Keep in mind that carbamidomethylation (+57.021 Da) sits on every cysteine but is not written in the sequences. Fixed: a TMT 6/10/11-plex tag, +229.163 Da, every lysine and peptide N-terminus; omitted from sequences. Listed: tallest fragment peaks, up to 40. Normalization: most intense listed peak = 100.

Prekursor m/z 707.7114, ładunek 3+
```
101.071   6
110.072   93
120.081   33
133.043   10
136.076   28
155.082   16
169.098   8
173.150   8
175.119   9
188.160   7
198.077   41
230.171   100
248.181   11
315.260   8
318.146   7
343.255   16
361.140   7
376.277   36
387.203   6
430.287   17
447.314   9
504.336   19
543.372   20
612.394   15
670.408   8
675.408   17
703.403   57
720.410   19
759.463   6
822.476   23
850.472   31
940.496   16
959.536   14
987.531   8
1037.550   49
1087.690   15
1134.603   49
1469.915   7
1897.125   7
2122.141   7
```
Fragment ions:
  376.277 y1
  504.336 y2
  720.410 y4
  940.496 y6
  1037.550 y7
  1134.603 y8
  343.255 b1
  430.287 b2
  543.372 b3
  703.403 b4
  850.472 b5
  987.531 b6
  315.260 a1
  675.408 a4
  822.476 a5
  959.536 a6
  155.082 int. PG
  318.146 int. PGY
  101.071 immonium Q
  110.072 immonium H
  120.081 immonium F
  133.043 immonium C(cam)
  136.076 immonium Y
  230.171 tag ion
Best match: LSLCFHPPGYSEQK
Estimated confidence: confident, 99%
Formula: C91[13C]8H151N21[15N]2O26S
Calculated mass: 2120.1130 Da
Error: -0.3 ppm
Intensity explained: 80%
Bond coverage: 11 of 13
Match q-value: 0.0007
Organism: Homo sapiens
Measured neutral mass: 2120.112 Da
Order not shown by the fragments: G9-Y10, S11-E12

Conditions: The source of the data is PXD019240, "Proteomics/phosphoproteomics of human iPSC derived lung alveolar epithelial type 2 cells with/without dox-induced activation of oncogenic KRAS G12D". The sample originates from Homo sapiens. Experimental condition: strain: iPSC line with NKX2-1 GFP and SFTPC tdTomato reporters; material: iPSC-derived alveolar epithelial type 2 cells; genotype: doxycycline-inducible KRAS G12D in AAVS1; extract: whole proteome; tmt mix: doxycycline vs vehicle. Peptides were produced with trypsin as the protease. The data come from Q Exactive HF-X. The peak lists were processed by MaxQuant, which moves fragments of known charge to their 1+ m/z.